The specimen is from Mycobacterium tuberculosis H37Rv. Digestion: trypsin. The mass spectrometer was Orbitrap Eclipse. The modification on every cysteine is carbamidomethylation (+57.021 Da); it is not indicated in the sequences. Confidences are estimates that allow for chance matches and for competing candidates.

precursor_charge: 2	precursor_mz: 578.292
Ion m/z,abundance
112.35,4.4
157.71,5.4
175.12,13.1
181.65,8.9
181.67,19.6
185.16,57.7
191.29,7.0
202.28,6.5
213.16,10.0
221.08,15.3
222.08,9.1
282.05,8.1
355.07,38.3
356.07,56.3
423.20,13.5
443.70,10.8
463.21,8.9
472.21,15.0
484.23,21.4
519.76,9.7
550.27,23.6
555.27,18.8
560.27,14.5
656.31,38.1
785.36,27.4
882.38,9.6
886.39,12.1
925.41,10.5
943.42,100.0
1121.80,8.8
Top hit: VLGTETAGHDR (99%)
Mods: none; Elemental formula: C47H78N16O18; Monoisotopic mass: 1154.5680 Da; Backbone bonds with an ion: 7 of 10; Taxon: Mycobacterium tuberculosis; Neutral mass: 1154.569 Da
Fragment annotation: {"y1": 175.12, "a2": 185.16, "b2": 213.16, "y8++": 443.70, "y9-H2O++": 463.21, "y9++": 472.21, "y4": 484.23, "y10-H2O++": 519.76, "y5": 555.27, "y6": 656.31, "y7": 785.36, "y8": 886.39, "y9-H2O": 925.41, "y9": 943.42}